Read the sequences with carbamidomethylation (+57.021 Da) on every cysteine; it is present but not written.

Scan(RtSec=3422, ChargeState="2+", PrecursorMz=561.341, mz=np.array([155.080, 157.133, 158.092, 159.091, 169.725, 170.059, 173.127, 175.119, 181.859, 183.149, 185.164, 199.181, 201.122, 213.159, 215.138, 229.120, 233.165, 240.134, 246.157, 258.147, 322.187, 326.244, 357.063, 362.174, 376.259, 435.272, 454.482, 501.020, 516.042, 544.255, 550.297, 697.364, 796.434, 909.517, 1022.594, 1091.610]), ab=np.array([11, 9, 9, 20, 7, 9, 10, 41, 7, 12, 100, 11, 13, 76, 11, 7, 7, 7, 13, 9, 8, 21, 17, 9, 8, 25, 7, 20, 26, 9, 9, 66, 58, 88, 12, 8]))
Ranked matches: {"VLLVFDLFR": "99%"}
Molecular formula: C56H88N12O12 | Calculated monoisotopic mass: 1120.6645 Da | Share of listed intensity explained: 68% | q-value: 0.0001 | Residues whose order the peaks leave open: none
Explained peaks: y1-NH3 at 158.092; y1 at 175.119; a2 at 185.164; int(DL-CO) at 201.122; b2 at 213.159; int(DL) at 229.120; y2 at 322.187; b3 at 326.244; y3 at 435.272; y4 at 550.297; y5 at 697.364; y6 at 796.434; y7 at 909.517; y8 at 1022.594

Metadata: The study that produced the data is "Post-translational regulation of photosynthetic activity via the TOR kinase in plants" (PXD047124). Species of origin: Nicotiana benthamiana. Conditions of this sample: material: leaf; treatment: biotin labelling; time: 2 h; extract: streptavidin enrichment of biotinylated proteins. The sample was digested using trypsin. Run on Q Exactive, fragmented with HCD.